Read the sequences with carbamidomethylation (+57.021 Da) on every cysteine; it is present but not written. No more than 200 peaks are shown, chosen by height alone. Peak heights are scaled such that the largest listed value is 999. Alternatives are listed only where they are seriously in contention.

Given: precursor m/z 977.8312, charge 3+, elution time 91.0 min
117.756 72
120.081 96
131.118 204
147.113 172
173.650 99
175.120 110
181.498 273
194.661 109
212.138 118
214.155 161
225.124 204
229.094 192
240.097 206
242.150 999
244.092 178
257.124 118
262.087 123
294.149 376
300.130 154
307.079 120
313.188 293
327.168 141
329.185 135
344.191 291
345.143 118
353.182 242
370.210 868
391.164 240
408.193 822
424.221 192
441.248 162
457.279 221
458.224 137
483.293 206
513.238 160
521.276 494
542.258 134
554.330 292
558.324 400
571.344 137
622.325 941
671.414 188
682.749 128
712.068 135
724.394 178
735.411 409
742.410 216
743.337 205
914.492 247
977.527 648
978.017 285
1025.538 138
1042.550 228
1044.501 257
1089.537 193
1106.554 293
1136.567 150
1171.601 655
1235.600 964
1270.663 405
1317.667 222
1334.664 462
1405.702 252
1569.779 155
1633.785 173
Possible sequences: {"LQQLASTLTENVNNAVEQNELTLNM[Oxidation]K": "99%"}
Modified residues: oxidation on M25
Theoretical neutral mass: 2930.4655 Da
Cleavages seen: 16 of 25
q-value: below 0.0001
Protein: Eukaryotic translation initiation factor 3 subunit C (TGME49_294620, S8GL66)
Observed mass: 2930.472 Da
Order not fixed by the main ion series: L1-Q2, S6-T7, L8-V12, Q18-E20
Interpreted peaks:
y1	147.113
a2	214.155
b2-NH3	225.124
int(NN)	229.094
b2	242.150
int(EN)	244.092
int(QQ)	257.124
int(NM[Oxidation])	262.087
y2	294.149
int(NNA)	300.130
int(QLA)	313.188
int(TLN)	329.185
y3-CH4SO	344.191
int(TEN)	345.143
b3-NH3	353.182
b3	370.210
y3-NH3	391.164
y3	408.193
y7-NH3^2	424.221
int(QQLA)	441.248
y4-CH4SO	457.279
int(LTEN)	458.224
b4	483.293
y4	521.276
b5	554.330
y5-CH4SO	558.324
y5	622.325
y6-CH4SO	671.414
b7-H2O	724.394
y6	735.411
b7	742.410
y8-CH4SO	914.492
y9-CH4SO	1042.550
y9-NH3	1089.537
y9	1106.554
y10-CH4SO	1171.601
y10	1235.600
y11-CH4SO	1270.663
y11	1334.664
y12	1405.702
y14	1633.785

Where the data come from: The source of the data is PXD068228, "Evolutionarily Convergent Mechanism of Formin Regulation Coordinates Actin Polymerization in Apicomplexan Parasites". The analysed material came from Toxoplasma gondii ME49. Recorded for this sample: strain: ME49; extract: in-gel tryptic digest. The sample was digested using trypsin. The spectra were recorded on Orbitrap Eclipse.